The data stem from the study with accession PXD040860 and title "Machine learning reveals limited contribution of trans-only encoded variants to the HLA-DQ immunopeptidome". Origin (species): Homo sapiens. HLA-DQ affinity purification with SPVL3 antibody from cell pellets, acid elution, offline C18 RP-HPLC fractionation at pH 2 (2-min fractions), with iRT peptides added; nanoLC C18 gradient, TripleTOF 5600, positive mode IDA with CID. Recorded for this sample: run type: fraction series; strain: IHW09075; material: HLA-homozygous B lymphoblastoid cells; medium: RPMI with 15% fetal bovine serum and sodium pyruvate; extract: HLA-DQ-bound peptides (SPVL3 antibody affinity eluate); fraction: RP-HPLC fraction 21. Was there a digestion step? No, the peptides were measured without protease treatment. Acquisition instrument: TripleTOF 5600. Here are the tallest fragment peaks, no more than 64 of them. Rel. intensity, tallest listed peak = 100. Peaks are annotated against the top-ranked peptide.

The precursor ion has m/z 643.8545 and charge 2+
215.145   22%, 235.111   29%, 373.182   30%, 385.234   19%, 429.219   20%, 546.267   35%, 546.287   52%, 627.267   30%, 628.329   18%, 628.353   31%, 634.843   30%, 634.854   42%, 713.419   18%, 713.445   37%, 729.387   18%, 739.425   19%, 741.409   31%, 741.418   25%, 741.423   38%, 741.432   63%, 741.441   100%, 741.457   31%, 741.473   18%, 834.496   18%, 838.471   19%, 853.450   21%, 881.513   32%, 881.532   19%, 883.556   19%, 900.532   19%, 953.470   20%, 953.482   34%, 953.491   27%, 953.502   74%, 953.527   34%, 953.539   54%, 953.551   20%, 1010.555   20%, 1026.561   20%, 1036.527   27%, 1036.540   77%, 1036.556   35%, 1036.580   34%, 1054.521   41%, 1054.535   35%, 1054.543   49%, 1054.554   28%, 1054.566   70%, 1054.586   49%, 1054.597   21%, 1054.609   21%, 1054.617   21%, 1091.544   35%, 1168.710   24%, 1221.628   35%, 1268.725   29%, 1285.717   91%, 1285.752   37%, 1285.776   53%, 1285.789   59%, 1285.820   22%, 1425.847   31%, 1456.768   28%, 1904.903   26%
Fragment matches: y2-H2O at 215.145, b4 at 373.182, y5 at 546.267, b6 at 628.353, precursor-H2O^2 at 634.843, a7 at 713.419, b7 at 741.423, b8 at 838.471, b9 at 953.502, y9-NH3 at 1010.555, a10 at 1026.561, b10-H2O at 1036.540, b10 at 1054.554
Best candidate: DSGIRVIPDTLT 99%
Modified residues: none; Formula: C55H95N15O20; Mass error: +5.2 ppm; Backbone bonds with an ion: 6 of 11; Taxon: Homo sapiens; Residues whose order the peaks leave open: D1-I4, R5-V6, L11-T12